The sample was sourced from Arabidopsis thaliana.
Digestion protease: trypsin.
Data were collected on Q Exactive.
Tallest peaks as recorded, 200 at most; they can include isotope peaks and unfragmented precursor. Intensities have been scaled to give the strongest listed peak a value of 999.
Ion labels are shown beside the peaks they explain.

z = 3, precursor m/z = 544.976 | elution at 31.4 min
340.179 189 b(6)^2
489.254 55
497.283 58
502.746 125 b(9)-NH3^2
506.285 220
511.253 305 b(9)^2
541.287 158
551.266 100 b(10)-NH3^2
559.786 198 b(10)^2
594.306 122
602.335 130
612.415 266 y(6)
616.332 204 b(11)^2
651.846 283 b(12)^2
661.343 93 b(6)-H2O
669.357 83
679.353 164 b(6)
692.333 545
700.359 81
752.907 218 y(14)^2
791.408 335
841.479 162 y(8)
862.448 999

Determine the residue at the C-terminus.
That is lysine (K).

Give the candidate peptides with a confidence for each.
KNGEIHLNDPLAIAK (99%)

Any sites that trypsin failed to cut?
1; cleavage was missed after K1.